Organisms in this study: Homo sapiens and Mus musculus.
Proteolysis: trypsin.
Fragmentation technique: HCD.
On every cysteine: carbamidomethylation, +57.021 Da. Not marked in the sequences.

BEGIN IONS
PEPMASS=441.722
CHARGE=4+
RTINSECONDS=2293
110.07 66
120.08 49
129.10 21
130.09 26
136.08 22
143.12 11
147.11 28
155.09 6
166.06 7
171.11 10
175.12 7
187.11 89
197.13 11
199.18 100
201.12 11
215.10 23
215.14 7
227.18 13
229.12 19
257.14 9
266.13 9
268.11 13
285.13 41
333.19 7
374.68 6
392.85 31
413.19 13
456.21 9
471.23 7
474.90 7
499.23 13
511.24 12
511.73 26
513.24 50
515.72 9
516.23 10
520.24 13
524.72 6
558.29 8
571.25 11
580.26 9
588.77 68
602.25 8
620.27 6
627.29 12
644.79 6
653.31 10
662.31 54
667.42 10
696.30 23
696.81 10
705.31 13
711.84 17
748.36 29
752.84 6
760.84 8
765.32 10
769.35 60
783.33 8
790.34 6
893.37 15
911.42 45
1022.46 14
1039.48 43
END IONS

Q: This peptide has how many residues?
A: It has 15 residues.

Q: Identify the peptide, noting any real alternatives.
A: LIDVFHQYSGREGDK
ID confidence: 99%

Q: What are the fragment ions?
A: 110.07 = imm(H), 120.08 = imm(F), 129.10 = y1-H2O, 130.09 = y1-NH3, 136.08 = imm(Y), 147.11 = y1, 187.11 = int. DV-CO, 199.18 = a2, 201.12 = int. ID-CO, 215.10 = int. DV, 227.18 = b2, 229.12 = int. ID, 257.14 = int. FH-CO, 266.13 = int. HQ, 285.13 = int. FH, 374.68 = y7++, 392.85 = y10+++, 413.19 = int. FHQ, 456.21 = y8++, 474.90 = y12+++, 499.23 = int. DVFH, 511.24 = y9-H2O++, 511.73 = y9-NH3++, 513.24 = y13+++, 520.24 = y9++, 580.26 = y10-NH3++, 588.77 = y10++, 653.31 = y11-H2O++, 662.31 = y11++, 711.84 = y12++, 748.36 = y7, 760.84 = y13-NH3++, 769.35 = y13++, 911.42 = y8, 1022.46 = y9-NH3, 1039.48 = y9

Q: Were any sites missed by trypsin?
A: 1 in total, after R11.

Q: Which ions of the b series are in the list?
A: b2.